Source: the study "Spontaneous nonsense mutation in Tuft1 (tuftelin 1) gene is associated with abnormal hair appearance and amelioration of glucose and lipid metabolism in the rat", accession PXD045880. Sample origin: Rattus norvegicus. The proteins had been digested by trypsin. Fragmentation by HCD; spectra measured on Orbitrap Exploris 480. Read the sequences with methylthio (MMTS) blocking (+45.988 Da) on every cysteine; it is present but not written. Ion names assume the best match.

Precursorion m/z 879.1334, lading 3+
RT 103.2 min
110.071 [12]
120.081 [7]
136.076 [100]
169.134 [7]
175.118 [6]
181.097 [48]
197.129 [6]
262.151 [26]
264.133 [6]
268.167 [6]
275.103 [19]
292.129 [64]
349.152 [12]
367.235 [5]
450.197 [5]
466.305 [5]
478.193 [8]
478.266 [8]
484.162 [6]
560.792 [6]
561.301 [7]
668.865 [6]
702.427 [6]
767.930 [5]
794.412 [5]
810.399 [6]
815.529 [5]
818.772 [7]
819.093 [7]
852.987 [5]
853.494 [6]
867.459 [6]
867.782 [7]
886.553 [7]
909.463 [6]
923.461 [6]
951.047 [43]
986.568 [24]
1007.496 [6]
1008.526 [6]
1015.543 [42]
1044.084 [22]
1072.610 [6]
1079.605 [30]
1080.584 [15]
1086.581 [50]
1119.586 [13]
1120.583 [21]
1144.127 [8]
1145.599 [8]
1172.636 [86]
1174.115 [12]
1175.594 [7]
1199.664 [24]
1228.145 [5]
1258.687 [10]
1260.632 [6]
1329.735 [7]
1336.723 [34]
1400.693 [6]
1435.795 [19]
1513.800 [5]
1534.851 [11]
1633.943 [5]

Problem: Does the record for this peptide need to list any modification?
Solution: The answer is no.

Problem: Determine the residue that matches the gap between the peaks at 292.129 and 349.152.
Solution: For a gap of 57.023, the match is glycine (G), with residue mass 57.021.

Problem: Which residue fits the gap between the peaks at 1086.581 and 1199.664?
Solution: Taking the difference yields 113.083, in agreement with leucine or isoleucine (L/I), residue mass 113.084.

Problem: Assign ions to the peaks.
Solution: 175.118 is y1+ +R; 262.151 is y2+ +S; 1015.543 is y9+; 1086.581 is y10+ +A; 1199.664 is y11+ +I; 1336.723 is y12+ +H; 668.865 is y12++; 1435.795 is y13+ +V; 1534.851 is y14+ +V; 767.930 is y14++; 1633.943 is y15+ +V; 852.987 is y16++ +A; 951.047 is y18++ +PV; 986.568 is y19++ +A; 1044.084 is y20++ +D; 1079.605 is y21++ +A; 1144.127 is y22++ +E; 1172.636 is y23++ +G; 292.129 is b2+ +YQ; 349.152 is b3+ +G; 478.193 is b4+ +E; 1228.145 is y24-NH3++; 275.103 is b2-NH3+; 264.133 is a2+; 450.197 is a4+; 169.134 is int. PV-CO; 197.129 is int. PV; 268.167 is int. APV; 367.235 is int. PVAV; 466.305 is int. PVAVV; 110.071 is imm(H); 136.076 is imm(Y); 853.494 is y16++ isotope

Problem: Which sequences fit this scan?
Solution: YQGEADAPVAVVVHIAPESVLIDSR
Confidence: very strong, 99%